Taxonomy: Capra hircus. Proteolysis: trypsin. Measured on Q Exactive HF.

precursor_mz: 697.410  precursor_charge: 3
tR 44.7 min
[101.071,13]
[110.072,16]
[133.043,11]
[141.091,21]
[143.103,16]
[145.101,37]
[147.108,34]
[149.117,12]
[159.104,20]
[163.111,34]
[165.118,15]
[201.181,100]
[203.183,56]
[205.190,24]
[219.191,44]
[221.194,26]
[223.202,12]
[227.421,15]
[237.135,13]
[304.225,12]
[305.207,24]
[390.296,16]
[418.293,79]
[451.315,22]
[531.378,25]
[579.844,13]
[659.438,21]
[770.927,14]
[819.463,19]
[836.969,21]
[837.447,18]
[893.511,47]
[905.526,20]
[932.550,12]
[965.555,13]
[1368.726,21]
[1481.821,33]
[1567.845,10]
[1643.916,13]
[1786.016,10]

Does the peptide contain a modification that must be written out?
Yes, it carries an iTRAQ 8-plex tag on the N-terminus, carbamidomethylation on C4 and an iTRAQ 8-plex tag on K12.

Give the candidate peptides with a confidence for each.
[+304.2054]-LLQC[+57.0215]LPRPEEVK[+304.2054]
Reliability: 0.99

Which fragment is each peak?
101.071: Q immonium | 133.043: C(cam) immonium | 390.296: a1 | 418.293: b1 | 451.315: y1 | 531.378: b2 | 579.844: y7++ | 659.438: b3 | 770.927: b10++ | 819.463: b4 | 836.969: y11++ | 905.526: y5 | 932.550: b5

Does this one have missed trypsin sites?
No missed cleavages.

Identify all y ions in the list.
y1, y5, y7 and y11.